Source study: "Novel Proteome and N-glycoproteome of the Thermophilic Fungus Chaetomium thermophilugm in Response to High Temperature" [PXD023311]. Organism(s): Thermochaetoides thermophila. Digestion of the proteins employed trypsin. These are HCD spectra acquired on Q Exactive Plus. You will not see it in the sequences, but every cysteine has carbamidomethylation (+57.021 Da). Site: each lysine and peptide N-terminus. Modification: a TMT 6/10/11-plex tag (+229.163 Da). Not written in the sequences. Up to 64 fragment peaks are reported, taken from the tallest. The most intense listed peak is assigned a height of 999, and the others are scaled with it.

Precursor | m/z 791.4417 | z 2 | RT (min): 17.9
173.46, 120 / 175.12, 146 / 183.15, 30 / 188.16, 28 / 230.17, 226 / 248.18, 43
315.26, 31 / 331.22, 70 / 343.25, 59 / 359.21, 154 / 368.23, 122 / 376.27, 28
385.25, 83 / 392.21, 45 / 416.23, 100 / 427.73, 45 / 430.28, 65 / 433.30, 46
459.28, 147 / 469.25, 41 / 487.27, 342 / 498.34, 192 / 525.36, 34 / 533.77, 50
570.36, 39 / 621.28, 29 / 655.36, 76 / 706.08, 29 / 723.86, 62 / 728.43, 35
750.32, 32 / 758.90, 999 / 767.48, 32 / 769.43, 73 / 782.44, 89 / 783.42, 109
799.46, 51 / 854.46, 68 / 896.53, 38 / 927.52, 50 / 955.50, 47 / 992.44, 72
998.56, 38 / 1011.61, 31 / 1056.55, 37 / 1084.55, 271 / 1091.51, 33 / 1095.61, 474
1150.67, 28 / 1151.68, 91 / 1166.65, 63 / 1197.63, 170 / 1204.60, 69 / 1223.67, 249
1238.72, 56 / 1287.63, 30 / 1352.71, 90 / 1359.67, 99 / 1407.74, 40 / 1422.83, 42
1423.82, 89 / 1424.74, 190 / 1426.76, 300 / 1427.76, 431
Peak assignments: 175.12 -> y1; 230.17 -> intact tag; 331.22 -> a1; 359.21 -> b1; 368.23 -> y3-NH3; 385.25 -> y3; 416.23 -> b2; 459.28 -> a3; 487.27 -> b3; 498.34 -> y4; 655.36 -> b5; 728.43 -> y6; 782.44 -> prec-H2O++; 783.42 -> b6; 799.46 -> y7; 854.46 -> b7; 927.52 -> y8; 955.50 -> b8; 998.56 -> y9; 1056.55 -> a9; 1084.55 -> b9; 1095.61 -> y10; 1166.65 -> y11; 1197.63 -> b10; 1223.67 -> y12
Suggested sequence: EGAPAQATELPIR [99%]
Molecular formula: C66[13C]4H117N18[15N]O22; Theoretical neutral mass: 1580.8725 Da; Precursor error: -2.3 ppm; Bonds covered: 11 of 12; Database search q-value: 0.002; Measured neutral mass: 1580.869 Da; Residues whose order the peaks leave open: P11-I12